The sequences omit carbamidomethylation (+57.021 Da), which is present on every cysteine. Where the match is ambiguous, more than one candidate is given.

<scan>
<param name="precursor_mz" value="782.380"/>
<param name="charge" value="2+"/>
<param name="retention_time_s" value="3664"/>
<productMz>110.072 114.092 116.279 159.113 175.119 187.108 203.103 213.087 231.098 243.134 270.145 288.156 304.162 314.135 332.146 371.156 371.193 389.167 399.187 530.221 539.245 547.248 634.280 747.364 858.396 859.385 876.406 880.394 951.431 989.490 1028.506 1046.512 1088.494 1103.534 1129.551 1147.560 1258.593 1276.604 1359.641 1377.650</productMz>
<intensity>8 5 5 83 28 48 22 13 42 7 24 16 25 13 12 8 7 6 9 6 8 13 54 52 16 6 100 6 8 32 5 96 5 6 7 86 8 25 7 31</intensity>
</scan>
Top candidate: none found
Precursor neutral mass: 1562.745 Da

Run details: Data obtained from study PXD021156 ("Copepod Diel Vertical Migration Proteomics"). Experimental condition: organism: Pleuromamma xiphias; material: whole body (single copepod); setting: open ocean, subtropical Atlantic, plankton tow. Enzyme: trypsin. The mass spectrometer used was Q Exactive, with HCD as the fragmentation method.